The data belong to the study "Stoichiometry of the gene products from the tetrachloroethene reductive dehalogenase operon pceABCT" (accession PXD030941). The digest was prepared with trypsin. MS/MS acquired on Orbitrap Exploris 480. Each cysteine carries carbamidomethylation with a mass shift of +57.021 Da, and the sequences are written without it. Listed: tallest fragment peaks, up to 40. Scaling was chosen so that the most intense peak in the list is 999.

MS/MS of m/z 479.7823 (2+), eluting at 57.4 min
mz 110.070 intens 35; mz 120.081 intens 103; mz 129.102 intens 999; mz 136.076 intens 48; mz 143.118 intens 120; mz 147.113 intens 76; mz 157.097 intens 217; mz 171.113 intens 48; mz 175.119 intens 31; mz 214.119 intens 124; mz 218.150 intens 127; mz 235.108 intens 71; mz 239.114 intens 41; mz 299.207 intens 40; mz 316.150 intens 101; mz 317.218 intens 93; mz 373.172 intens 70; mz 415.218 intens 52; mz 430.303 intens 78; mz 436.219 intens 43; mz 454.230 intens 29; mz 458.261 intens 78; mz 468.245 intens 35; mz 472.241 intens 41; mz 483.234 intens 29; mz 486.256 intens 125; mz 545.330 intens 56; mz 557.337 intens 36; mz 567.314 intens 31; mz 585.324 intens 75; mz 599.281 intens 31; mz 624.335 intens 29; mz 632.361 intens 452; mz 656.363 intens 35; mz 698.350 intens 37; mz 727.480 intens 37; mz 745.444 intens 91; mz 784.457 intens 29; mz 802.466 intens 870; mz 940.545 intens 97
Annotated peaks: 129.102 [a2] | 802.466 [y8] | 632.361 [y6] | 157.097 [b2] | 218.150 [y2] | 214.119 [b3] | 143.118 [int(GL-CO)] | 316.150 [int(LSD)] | 317.218 [y3] | 745.444 [y7] | 430.303 [y4] | 147.113 [y1] | 373.172 [int(GLSD)] | 545.330 [y5] | 415.218 [int(SDLV)] | 171.113 [int(GL)] | 299.207 [y3-H2O] | 624.335 [b7-H2O] | 784.457 [y8-H2O]
Leading candidate: GVGLSDLVAK
Confidence: very strong, 99%
Competing matches: -
PTMs: none | Formula: C42H75N11O14 | Monoisotopic mass: 957.5495 Da | Error: +0.6 ppm | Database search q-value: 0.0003